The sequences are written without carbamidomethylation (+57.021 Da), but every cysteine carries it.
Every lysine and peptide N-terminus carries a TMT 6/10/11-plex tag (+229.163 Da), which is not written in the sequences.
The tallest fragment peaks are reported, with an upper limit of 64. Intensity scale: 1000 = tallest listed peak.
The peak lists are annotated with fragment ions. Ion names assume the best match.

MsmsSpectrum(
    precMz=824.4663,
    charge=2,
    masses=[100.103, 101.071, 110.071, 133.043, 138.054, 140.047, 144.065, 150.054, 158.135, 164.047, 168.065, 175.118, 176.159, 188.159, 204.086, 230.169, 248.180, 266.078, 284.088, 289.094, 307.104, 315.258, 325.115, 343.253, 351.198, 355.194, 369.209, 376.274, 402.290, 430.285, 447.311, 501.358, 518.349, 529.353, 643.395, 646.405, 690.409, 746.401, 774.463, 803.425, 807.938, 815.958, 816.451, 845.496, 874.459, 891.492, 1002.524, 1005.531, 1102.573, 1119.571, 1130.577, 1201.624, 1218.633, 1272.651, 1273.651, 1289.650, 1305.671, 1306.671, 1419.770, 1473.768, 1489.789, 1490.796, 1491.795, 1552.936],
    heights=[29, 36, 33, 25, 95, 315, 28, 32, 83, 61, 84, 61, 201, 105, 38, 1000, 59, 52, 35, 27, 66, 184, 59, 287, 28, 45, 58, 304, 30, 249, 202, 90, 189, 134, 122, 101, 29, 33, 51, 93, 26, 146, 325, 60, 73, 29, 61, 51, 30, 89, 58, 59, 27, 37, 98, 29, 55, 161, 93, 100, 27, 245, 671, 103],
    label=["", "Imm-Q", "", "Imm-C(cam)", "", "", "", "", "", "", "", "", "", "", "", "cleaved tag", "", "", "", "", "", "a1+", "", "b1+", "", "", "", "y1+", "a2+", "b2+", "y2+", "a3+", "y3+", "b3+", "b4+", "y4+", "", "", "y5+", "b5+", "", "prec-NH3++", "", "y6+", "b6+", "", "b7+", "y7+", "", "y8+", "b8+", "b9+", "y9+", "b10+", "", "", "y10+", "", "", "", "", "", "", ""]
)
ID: LSVNCAQQAAK, 99%
Molecular formula: C64[13C]8H124N18[15N]2O21S | Calculated mass: 1646.9180 Da | Precursor error: +0.0 ppm | Share of listed intensity explained: 51% | Species: Nematostella vectensis | Measured neutral mass: 1646.918 Da | Order not fixed by the main ion series: none

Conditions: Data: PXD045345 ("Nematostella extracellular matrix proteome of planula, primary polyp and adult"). Source species: Nematostella vectensis. The sample: material: decellularized mesoglea (extracellular matrix). The sample was digested using trypsin. The instrument was Q Exactive.